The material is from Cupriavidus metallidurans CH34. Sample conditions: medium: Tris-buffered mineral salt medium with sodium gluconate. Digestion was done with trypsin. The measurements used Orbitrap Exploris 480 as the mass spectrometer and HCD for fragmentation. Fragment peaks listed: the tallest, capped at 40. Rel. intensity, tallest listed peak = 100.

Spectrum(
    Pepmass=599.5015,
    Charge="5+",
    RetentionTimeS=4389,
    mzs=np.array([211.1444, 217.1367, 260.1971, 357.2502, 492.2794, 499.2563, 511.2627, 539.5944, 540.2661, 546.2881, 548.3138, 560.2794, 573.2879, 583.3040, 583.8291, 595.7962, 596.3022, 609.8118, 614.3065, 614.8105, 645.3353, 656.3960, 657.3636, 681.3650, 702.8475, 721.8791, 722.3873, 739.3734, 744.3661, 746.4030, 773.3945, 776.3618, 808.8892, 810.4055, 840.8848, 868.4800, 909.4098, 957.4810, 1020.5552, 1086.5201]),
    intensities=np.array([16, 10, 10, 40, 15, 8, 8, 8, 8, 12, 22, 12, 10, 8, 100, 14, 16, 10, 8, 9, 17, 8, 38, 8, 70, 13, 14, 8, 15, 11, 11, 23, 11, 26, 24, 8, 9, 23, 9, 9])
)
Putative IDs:
  ADGEDKRHPLAVDM[Oxidation]EFAARPDGLEPLK, very strong
Modifications: oxidation on M14
Mass error: -0.1 ppm
Intensity explained: 65%
Backbone bonds with an ion: 13 of 26
Protein: Substrate-binding region of ABC-type glycine betaine transport system: QATfamily (Rmet_0800, Q1LQ90)
Protein's organism: Cupriavidus metallidurans
Observed mass: 2992.471 Da
Residues whose order the peaks leave open: A1-H8, P9-L10, A18-R19, P20-D21, G22-E24, L26-K27
Peaks accounted for: y11++ = 583.8291 | b13++ = 702.8475 | y3 = 357.2502 | y12++ = 657.3636 | b15++ = 840.8848 | b14++ = 776.3618 | y10++ = 548.3138 | b12++ = 645.3353 | int PL = 211.1444 | b11++ iso1 = 596.3022 | b11++ = 595.7962 | y13++ iso1 = 722.3873 | y13++ = 721.8791 | b10++ = 560.2794 | y2 = 260.1971 | b8 = 909.4098 | y6 = 656.3960 | y8 = 868.4800